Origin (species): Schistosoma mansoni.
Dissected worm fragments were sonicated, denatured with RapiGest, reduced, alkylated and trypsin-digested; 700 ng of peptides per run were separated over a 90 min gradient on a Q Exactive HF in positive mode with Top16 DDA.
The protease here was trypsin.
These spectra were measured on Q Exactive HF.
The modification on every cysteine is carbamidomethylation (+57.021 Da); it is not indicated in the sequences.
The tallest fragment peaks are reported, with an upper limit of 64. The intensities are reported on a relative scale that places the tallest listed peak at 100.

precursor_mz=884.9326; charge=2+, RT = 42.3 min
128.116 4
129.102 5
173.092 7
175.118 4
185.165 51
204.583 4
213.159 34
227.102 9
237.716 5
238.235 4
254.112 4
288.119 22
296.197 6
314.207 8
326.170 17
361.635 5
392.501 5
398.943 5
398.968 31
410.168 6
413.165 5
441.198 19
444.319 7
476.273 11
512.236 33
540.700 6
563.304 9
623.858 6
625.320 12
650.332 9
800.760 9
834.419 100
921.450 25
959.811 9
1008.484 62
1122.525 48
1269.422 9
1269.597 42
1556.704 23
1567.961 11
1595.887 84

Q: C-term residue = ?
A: Lysine (K).

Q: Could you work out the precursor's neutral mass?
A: 1767.851 Da, the result of (m/z minus 1.00728) times 2.

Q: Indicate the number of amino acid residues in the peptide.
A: A total of 17 residues.

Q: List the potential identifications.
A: IVTADFNSSPSSSSIEK
Certainty: near certain, 99%
Not ruled out: nothing close

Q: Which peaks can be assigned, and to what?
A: 834.42 (y8) | 1008.48 (y10) | 185.17 (a2) | 1122.53 (y11) | 1269.60 (y12) | 213.16 (b2) | 921.45 (y9) | 1556.70 (y15) | 288.12 (internal-TAD) | 476.27 (y4) | 563.30 (y5) | 650.33 (y6) | 314.21 (b3) | 173.09 (internal-TA) | 296.20 (b3-H2O) | 129.10 (y1-H2O)

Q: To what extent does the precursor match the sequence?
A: -1.1 ppm, based on a calculated m/z of 884.9336.

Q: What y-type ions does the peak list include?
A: y4, y5, y6, y8, y9, y10, y11, y12 and y15.

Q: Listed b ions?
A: b2 and b3.

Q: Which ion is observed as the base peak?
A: The annotation at m/z 834.419 is y8, which stands for the last 8 residues (PSSSSIEK), charge 1+.